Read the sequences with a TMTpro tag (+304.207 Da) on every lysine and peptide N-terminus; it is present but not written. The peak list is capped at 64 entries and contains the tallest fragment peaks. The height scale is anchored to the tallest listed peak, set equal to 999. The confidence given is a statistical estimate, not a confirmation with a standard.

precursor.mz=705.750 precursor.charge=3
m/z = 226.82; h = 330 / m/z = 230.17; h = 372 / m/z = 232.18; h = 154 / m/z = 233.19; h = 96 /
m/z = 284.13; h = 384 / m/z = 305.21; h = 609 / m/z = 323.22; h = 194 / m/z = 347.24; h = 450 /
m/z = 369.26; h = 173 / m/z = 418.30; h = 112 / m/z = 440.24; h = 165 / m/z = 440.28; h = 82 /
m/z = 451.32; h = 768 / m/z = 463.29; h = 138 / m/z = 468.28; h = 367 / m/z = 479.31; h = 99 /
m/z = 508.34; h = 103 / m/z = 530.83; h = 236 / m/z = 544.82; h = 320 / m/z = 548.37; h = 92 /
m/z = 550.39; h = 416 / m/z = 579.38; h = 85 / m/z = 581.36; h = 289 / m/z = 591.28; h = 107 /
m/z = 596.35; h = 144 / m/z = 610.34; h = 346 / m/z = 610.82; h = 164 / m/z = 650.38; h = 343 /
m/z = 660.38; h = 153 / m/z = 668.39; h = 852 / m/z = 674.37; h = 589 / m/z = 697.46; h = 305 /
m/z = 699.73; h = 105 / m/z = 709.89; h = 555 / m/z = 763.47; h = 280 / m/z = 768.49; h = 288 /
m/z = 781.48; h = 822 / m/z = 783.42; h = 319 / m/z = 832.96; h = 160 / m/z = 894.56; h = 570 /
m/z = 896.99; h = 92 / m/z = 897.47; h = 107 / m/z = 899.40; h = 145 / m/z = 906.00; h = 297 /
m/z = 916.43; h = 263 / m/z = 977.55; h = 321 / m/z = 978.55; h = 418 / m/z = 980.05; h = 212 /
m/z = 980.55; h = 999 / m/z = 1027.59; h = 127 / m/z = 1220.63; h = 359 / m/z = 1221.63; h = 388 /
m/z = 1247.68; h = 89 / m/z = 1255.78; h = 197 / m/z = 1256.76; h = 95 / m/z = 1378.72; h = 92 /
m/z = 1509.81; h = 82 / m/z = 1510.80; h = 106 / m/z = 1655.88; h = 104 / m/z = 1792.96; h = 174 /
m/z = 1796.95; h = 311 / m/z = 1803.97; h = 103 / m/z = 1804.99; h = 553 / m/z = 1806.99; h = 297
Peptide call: KMGYMQAFVK [high, 99%]
PTMs: only the fixed ones; Molecular formula: C79[13C]21H162N16[15N]6O22S2; Calculated monoisotopic mass: 2114.2202 Da; Neutral mass: 2114.228 Da; Order not fixed by the main ion series: none
Fragment ions: 451.32 = y_1; 550.39 = y_2; 697.46 = y_3; 768.49 = y_4; 1027.59 = y_6; 1247.68 = y_8; 1378.72 = y_9; 369.26 = b_1^2+; 463.29 = b_3^2+; 544.82 = b_4^2+; 610.34 = b_5^2+; 674.37 = b_6^2+; 709.89 = b_7^2+; 783.42 = b_8^2+; 832.96 = b_9^2+; 305.21 = tag ion

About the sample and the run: Protease for the digest: trypsin. Spectra from Orbitrap Fusion Lumos.